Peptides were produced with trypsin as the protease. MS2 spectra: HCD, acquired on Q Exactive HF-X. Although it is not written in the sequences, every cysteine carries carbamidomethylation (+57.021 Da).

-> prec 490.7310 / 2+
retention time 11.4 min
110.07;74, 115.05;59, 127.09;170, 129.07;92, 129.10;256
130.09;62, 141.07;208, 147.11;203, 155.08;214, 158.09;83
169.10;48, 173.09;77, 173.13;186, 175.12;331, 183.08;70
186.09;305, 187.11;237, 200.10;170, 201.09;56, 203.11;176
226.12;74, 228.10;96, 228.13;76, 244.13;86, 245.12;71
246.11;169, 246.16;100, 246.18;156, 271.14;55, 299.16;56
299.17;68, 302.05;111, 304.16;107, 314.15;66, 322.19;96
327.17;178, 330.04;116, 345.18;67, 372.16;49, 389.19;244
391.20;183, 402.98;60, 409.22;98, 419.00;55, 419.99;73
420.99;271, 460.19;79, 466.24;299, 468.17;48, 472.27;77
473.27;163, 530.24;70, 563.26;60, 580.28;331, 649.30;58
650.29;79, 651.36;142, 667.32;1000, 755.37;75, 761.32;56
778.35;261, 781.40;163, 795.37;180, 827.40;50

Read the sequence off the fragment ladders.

Since the precursor at m/z 490.7310 has charge 2+, its neutral mass is 979.447 Da.

Series: y; read from: C-terminus; start: water plus a proton (19.018):
y1 175.12: +156.10 = R
y2 322.19: +147.07 = F
y3 409.22: +87.03 = S
y4 466.24: +57.02 = G
y5 580.28: +114.04 = N
y6 667.32: +87.04 = S
y7 795.37: +128.05 = Q
Step from the final y ion to the whole peptide (MH+): 185.08 = maybe A + N, or G + Q; order not shown

The b series is read from the N-terminus and starts from a proton (1.007):
b ion 115.05: +114.04 = possibly N, or G + G
b ion 186.09: +71.04 = A
b ion 314.15: +128.06 = Q

These steps get as far as (114.04 Da)AQSNGSFR, leaving the gaps open.

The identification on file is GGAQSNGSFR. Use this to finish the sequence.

The gap of 114.04 is GG, calculated 114.043.
The whole peptide comes to 979.447 Da, against 979.447 measured.

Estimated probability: 0.99
Peak assignments: 115.05 is b2, 129.07 is internal GA, 158.09 is a3, 175.12 is y1, 186.09 is b3, 200.10 is internal AQ, 314.15 is b4, 322.19 is y2, 389.19 is y7-H2O²⁺, 409.22 is y3, 466.24 is y4, 563.26 is y5-NH3, 580.28 is y5, 649.30 is y6-H2O, 650.29 is y6-NH3, 667.32 is y6, 778.35 is y7-NH3, 795.37 is y7